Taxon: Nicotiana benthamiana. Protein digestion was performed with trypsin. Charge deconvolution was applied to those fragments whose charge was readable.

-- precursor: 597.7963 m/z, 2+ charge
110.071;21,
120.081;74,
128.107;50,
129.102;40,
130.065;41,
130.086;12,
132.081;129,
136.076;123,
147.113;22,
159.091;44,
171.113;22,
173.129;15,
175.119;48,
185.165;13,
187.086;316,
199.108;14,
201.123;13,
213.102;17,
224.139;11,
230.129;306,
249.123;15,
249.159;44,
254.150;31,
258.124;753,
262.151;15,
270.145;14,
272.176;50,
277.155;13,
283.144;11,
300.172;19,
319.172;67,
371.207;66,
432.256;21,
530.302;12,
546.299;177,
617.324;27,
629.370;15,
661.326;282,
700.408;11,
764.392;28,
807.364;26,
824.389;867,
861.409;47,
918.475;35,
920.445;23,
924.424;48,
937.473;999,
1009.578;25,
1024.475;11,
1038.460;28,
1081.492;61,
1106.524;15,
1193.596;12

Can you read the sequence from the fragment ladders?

The precursor at m/z 597.7963 with charge 2+ has a neutral mass of 1193.578 Da.

Start at 19.018 (water plus a proton) and follow the y series from the C-terminus:
y1 175.119: +156.101 = R
y2 262.151: +87.032 = S
y3 319.172: +57.021 = G
y4 432.256: +113.084 = L/I
y5 546.299: +114.043 = N
y6 661.326: +115.027 = D
y7 824.389: +163.063 = Y
y8 937.473: +113.084 = L/I
Beyond the last y ion, up to the whole peptide (MH+): 257.11 = a mass that would fit A + W, or E + Q

Starting from a proton (1.007), the b series reads from the N-terminus:
b2 258.124: +257.117 = a mass that would fit A + W, or E + Q
b3 371.207: +113.083 = L/I

What the steps support is [gap 257.117]LYDNLGSR; they leave the rest open. Read L as L or I.

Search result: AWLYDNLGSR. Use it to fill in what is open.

AW accounts for the 257.117 gap (calc. 257.116).
Total: 1193.583 Da calculated, 1193.578 Da from the precursor.

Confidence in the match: 0.99
Matched peaks: 937.473: y8+, 824.389: y7+, 258.124: b2+, 230.129: a2+, 661.326: y6+, 546.299: y5+, 136.076: Imm-Y, 319.172: y3+, 371.207: b3+, 272.176: WL-CO internal, 175.119: y1+, 249.159: LY-CO internal, 159.091: Imm-W, 807.364: y7-NH3+, 920.445: y8-NH3+, 171.113: LG internal, 432.256: y4+, 300.172: WL internal, 262.151: y2+, 1106.524: y9-NH3+, 277.155: LY internal